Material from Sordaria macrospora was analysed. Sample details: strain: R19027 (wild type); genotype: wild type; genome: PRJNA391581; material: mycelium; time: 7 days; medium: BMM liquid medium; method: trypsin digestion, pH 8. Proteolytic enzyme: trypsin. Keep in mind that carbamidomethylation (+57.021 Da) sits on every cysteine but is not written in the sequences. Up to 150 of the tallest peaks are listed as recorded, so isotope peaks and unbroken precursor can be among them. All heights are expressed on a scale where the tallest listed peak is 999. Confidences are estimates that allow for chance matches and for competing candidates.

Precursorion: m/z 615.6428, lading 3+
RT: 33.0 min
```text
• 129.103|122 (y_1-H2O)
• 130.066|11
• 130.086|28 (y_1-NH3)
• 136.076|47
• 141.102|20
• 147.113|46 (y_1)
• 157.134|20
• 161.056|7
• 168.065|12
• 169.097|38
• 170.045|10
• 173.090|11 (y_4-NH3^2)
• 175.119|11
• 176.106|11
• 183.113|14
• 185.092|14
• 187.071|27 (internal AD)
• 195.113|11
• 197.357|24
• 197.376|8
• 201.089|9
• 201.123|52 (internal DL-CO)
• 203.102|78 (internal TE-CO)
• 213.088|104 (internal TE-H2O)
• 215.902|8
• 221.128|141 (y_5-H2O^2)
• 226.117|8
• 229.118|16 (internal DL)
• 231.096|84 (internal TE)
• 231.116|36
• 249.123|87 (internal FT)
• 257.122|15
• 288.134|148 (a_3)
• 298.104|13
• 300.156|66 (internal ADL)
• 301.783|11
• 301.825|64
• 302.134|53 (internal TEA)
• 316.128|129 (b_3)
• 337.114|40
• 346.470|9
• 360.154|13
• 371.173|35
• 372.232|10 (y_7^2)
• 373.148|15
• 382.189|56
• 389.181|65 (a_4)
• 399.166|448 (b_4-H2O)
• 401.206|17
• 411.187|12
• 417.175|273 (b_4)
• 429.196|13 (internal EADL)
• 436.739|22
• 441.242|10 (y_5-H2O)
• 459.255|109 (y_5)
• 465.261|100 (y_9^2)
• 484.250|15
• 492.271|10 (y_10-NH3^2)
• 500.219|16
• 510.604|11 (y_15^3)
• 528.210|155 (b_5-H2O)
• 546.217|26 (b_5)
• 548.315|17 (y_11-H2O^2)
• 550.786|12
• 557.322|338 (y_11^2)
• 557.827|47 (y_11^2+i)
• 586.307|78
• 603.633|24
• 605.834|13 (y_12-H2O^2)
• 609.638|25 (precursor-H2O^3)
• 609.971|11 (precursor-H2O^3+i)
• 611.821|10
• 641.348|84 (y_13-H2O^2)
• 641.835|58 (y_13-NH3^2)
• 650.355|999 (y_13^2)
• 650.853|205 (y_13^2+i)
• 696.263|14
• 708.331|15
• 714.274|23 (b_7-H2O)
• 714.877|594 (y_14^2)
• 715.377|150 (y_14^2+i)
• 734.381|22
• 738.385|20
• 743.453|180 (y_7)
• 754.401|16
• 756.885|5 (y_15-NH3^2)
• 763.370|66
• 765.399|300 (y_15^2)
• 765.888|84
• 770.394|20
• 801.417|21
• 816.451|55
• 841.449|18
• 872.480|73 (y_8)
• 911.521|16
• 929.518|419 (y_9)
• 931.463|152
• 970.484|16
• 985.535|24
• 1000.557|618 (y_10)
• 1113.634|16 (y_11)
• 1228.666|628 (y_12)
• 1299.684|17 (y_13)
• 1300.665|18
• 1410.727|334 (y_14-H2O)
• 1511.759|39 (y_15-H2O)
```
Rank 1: [Gln->pyro-Glu]-QGFTEADLAGEKRPGGTK
Conf.: confident, 99%
Elemental formula: C79H125N23O28
Calculated mass: 1843.9064 Da
Precursor error: +0.1 ppm
Explained intensity: 85%
Cleavages seen: 11 of 17
Protein match: RSC complex subunit Rsc7 (SMACR_02795, A0A8S9A1W3)
Organism: Sordaria macrospora